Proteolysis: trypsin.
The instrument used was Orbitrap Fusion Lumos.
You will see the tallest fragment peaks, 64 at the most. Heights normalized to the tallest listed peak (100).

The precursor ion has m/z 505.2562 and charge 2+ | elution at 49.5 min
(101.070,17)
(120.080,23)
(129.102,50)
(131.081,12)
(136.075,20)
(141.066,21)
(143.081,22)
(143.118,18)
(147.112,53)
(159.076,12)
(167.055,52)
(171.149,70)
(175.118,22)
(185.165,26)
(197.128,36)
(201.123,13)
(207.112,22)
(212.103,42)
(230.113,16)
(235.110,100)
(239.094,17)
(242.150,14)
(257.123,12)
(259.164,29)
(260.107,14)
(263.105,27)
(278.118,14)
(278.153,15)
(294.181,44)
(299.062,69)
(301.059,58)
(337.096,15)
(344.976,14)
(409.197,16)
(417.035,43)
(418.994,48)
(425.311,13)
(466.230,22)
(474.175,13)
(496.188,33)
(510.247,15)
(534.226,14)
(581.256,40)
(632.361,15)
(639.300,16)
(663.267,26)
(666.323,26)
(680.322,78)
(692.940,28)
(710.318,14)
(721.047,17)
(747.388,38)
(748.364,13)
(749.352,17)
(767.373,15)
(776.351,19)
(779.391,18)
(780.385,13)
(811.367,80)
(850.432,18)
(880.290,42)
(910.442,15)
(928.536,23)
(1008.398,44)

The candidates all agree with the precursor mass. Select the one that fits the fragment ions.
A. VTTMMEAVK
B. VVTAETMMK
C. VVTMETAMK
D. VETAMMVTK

VVTAETMMK, option B. A count of matched b and y ions gives 3 for A, 7 for B, 5 for C and 2 for D.

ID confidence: confident, 98%
Peak identities:
m/z 129.102: y1-18
m/z 147.112: y1
m/z 171.149: a2
m/z 278.153: y2
m/z 409.197: y3
m/z 510.247: y4
m/z 710.318: y6
m/z 811.367: y7
m/z 910.442: y8
Probable co-eluting peptide: GTAVVDGDFK, charge 2, m/z 504.75; its peaks: b2 159.076, b3 230.113, y2 294.181, y4 466.230, y5 581.256, y6 680.322, y7 779.391, y8 850.432